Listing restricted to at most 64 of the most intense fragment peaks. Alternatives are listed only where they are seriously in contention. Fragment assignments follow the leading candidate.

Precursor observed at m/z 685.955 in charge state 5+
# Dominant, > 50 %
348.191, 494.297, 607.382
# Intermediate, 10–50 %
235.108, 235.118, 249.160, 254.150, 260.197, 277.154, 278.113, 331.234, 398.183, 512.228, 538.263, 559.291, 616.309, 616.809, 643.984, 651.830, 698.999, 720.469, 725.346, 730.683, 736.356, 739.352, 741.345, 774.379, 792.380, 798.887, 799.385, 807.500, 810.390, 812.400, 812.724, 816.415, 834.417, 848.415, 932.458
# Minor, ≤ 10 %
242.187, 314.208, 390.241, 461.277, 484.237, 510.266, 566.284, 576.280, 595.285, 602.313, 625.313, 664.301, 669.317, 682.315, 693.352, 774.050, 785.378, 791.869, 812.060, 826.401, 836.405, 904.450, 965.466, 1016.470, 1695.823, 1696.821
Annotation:
* 260.197 = y2 +LK
* 331.234 = y3 +A
* 494.297 = y4 +Y
* 607.382 = y5 +I
* 720.469 = y6 +I
* 807.500 = y7 +S
* 461.277 = y8++ +N
* 538.263 = b5
* 595.285 = b6 +G
* 682.315 = b7 +S
* 932.458 = b9 +LH
* 559.291 = b10++ +K(cam)
* 616.309 = b11++ +N
* 651.830 = b12++ +A
* 725.346 = b13++ +M(ox)
* 798.887 = b14++ +F
* 1695.823 = b15 +V
* 848.415 = b15++
* 965.466 = b17++ +PH
* 643.984 = b17+++
* 736.356 = b19+++ +YN
* 774.050 = b20+++ +L
* 812.060 = b21+++ +N
* 242.187 = y2-H2O
* 314.208 = y3-NH3
* 254.150 = b3-H2O
* 664.301 = b7-H2O
* 510.266 = a5
* 235.108 = internal YA
* 235.118 = internal PH
* 249.160 = internal IY-CO
* 277.154 = internal IY
* 278.113 = internal YN
* 348.191 = internal IYA
* 390.241 = internal IIY
* 398.183 = internal PHY
* 512.228 = internal PHYN
* 625.313 = internal PHYNL
* 739.352 = internal PHYNLN
* 616.809 = b11++ 13C
* 774.379 = b20+++ 13C
* 799.385 = b14++ 13C
* 812.400 = b21+++ 13C
* 1696.821 = b15 13C
Proposed peptides:
1. LSAEHGSLHK(cam)NAM(ox)FVPHYNLNANSIIYALK	80%
2. LSAEHGSLH(cam)KNAM(ox)FVPHYNLNANSIIYALK	5%
The doubt is over which residue is modified.
Precursor neutral mass: 3424.739 Da

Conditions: The sample was digested using trypsin. The spectra were recorded with HCD fragmentation.